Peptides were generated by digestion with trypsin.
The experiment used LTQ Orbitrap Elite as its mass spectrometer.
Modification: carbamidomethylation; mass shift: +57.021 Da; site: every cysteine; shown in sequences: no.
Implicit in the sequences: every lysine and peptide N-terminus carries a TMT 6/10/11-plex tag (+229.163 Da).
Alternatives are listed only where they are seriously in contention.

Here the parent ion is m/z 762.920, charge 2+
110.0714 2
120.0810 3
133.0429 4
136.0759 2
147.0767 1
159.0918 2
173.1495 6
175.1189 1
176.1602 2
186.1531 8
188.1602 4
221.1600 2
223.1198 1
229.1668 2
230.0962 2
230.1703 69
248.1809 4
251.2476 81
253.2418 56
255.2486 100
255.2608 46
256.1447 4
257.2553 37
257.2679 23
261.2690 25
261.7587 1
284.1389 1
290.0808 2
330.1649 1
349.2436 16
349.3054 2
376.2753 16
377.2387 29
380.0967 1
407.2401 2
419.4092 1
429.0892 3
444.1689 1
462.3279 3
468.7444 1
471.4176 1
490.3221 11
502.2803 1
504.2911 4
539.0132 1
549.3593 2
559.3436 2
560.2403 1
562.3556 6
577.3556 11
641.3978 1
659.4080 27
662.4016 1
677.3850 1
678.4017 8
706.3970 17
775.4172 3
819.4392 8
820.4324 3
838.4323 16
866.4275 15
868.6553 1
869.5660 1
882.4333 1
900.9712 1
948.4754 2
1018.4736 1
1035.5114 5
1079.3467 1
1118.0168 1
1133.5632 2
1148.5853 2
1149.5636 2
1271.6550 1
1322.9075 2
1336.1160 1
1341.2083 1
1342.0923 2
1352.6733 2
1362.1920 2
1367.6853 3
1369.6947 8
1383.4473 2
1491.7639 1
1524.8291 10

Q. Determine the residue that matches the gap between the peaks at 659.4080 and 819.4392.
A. With a residue mass of 160.0306, cysteine (C) with carbamidomethylation matches the gap of 160.0312.

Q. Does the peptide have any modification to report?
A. Nope.

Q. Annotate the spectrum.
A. {"120.0810": "imm F", "133.0429": "imm C(cam)", "159.0918": "imm W", "230.1703": "cleaved tag", "330.1649": "internal-LSE", "349.2436": "a(1)", "376.2753": "y(1)", "377.2387": "b(1)", "444.1689": "internal-CPW", "462.3279": "a(2)", "490.3221": "b(2)", "549.3593": "a(3)", "559.3436": "b(3)-H2O", "562.3556": "y(2)", "577.3556": "b(3)", "641.3978": "y(3)-H2O", "659.4080": "y(3)", "678.4017": "a(4)", "706.3970": "b(4)", "819.4392": "y(4)", "838.4323": "a(5)", "866.4275": "b(5)", "948.4754": "y(5)", "1035.5114": "y(6)", "1149.5636": "b(7)", "1524.8291": "parent"}

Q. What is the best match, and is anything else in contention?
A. FLSECPWK
Est. probability: 0.99
Other possibilities: -

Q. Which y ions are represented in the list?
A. y1, y2, y3, y4, y5 and y6.

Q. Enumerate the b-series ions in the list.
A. b1, b2, b3, b4, b5 and b7.

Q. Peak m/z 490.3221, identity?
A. m/z 490.3221 corresponds to b(2), i.e. the first 2 residues (FL), charge 1+.

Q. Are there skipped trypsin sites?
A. Missed cleavages: none.